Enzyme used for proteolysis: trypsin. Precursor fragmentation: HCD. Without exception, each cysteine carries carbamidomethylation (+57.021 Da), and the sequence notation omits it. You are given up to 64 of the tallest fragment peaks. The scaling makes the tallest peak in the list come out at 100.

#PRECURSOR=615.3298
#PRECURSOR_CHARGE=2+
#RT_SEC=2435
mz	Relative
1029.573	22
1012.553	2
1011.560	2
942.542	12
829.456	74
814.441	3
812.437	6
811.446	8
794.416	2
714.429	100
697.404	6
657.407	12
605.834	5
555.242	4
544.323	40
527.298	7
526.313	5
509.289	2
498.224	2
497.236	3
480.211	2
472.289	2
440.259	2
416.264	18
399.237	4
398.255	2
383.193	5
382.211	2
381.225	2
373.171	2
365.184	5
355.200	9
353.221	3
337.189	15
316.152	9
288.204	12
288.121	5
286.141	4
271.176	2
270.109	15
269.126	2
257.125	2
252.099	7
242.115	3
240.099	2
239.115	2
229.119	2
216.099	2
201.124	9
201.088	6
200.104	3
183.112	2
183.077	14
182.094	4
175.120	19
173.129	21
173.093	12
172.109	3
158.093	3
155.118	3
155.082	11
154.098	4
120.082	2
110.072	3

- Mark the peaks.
  175.120 = y1 | 288.204 = y2 | 416.264 = y3 | 544.323 = y4 | 657.407 = y5 | 714.429 = y6 | 829.456 = y7 | 942.542 = y8 | 1029.573 = y9 | 201.088 = b2 | 288.121 = b3 | 158.093 = y1-NH3 | 271.176 = y2-NH3 | 398.255 = y3-H2O | 399.237 = y3-NH3 | 526.313 = y4-H2O | 527.298 = y4-NH3 | 697.404 = y6-NH3 | 811.446 = y7-H2O | 812.437 = y7-NH3 | 1011.560 = y9-H2O | 1012.553 = y9-NH3 | 183.077 = b2-H2O | 270.109 = b3-H2O | 383.193 = b4-H2O | 498.224 = b5-H2O | 555.242 = b6-H2O | 173.093 = a2 | 173.129 = int(SL-CO) | 183.112 = int(SL-H2O) | 201.124 = int(SL) | 229.119 = int(LD) | 257.125 = int(QQ) | 286.141 = int(LDG) | 316.152 = int(SLD) | 373.171 = int(SLDG)

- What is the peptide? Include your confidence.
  {"Q[Deamidated]ASLDGLQQLR": "98%"}

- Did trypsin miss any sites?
  The peptide contains none.

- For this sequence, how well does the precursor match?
  By calculation the m/z is 615.3279, which means an error of +3.2 ppm.

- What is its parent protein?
  TBC1 domain family member 25 (TBC1D25, Q3MII6), residues 504 to 514.